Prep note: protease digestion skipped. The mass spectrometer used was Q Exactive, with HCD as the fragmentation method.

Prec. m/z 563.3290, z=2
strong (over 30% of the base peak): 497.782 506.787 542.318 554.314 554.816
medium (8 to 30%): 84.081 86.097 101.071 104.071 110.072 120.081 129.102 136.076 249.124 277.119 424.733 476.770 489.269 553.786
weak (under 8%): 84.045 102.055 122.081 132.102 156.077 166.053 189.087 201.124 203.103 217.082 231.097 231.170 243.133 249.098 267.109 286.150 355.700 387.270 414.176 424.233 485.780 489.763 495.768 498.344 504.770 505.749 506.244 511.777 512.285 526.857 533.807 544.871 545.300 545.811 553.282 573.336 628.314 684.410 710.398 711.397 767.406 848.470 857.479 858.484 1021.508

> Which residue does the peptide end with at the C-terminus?
Leucine or isoleucine (L/I).

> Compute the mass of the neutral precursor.
1124.643 Da, i.e. (m/z − 1.00728) × 2.

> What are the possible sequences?
* RERGEPIRL (strong, 90%)

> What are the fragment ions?
parent-NH3++: 554.82
b8++: 497.78
parent-H2O++: 554.31
Imm-L/I: 86.10
y8-NH3++: 476.77
b8-NH3++: 489.27
Imm-E-H2O: 84.05
y4: 498.34
b5: 628.31
Imm-E: 102.06
y1: 132.10
b2: 286.15
y6: 684.41

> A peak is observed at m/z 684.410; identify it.
That peak, m/z 684.410, is y6: the last 6 residues (GEPIRL), charge 1+.

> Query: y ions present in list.
y1, y4 and y6.